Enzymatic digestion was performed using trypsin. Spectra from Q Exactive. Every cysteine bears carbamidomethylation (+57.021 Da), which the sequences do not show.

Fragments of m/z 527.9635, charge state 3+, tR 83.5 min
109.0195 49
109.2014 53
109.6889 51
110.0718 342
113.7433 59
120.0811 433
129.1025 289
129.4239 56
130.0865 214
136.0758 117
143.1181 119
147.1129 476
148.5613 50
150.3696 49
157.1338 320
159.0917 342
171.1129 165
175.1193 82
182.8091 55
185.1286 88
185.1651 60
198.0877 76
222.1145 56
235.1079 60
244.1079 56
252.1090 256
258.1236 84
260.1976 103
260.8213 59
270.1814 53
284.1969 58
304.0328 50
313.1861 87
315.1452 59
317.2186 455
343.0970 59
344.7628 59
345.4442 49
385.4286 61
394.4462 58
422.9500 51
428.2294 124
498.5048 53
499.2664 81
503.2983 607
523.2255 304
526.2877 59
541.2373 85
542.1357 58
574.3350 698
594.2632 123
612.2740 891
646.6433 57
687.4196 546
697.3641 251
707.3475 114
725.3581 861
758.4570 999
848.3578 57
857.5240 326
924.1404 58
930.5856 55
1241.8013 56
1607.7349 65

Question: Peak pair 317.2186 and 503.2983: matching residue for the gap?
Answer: The gap equals 186.0797 and corresponds to tryptophan (W), which has a residue mass of 186.0793.

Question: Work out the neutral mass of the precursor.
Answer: Mass (neutral) 1580.869 Da, computed as (m/z − 1.00728) × 3.

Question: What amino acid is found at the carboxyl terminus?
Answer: Residue: lysine (K).

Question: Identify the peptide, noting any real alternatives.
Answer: HNTTSALVALAWGIK
Confidence: 0.99

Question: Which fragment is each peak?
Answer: 758.46 is y7, 612.27 is b6, 725.36 is b7, 574.34 is y5, 503.30 is y4, 687.42 is y6, 147.11 is y1, 317.22 is y3, 159.09 is imm(W), 110.07 is imm(H), 857.52 is y8, 157.13 is internal AL-CO, 523.23 is b5-H2O, 129.10 is y1-H2O, 252.11 is b2, 697.36 is a7, 130.09 is y1-NH3, 171.11 is internal VA, 428.23 is internal LAWG, 594.26 is b6-H2O, 143.12 is internal VA-CO, 707.35 is b7-H2O, 260.20 is y2, 185.13 is internal AL, 541.24 is b5, 258.12 is internal AW, 315.15 is internal AWG, 284.20 is internal ALV, 244.11 is internal WG